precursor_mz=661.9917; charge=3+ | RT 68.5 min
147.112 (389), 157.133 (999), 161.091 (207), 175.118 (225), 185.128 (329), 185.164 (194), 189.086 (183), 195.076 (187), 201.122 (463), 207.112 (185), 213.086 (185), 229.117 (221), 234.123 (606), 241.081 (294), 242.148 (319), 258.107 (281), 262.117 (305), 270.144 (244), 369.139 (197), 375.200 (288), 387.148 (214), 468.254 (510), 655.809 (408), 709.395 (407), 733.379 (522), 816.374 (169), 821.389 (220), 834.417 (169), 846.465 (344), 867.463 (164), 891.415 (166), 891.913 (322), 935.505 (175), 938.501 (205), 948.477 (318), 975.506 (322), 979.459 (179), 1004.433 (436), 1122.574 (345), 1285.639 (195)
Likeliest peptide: ALQEEQYFELSQENKK, 90%
Modifications: none
Molecular formula: C87H134N22O31
Calculated monoisotopic mass: 1982.9585 Da
Intensity explained: 36%
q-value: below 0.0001
From protein: Rho-associated protein kinase (ROCK1, A0A671XTD3)
Precursor neutral mass: 1982.953 Da
Order not fixed by the main ion series: A1-L2, Q3-Q6, S11-K15
Annotated peaks:
| m/z | ion |
|---|---|
| 147.112 | y1 |
| 733.379 | y6 |
| 846.465 | y7 |
| 975.506 | y8 |
| 1122.574 | y9 |
| 1285.639 | y10 |
| 185.128 | b2 |
| 891.415 | y14-H2O^2 |
| 891.913 | y14-NH3^2 |
| 157.133 | a2 |
| 369.139 | internal QEE-H2O |
| 387.148 | internal QEE |

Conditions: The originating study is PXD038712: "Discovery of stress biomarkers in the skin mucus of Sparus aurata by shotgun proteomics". organism=Sparus aurata. Conditions of this sample: material: skin mucus; treatment: hypoxia. Digestion protease: trypsin. For these measurements the instrument was Q Exactive.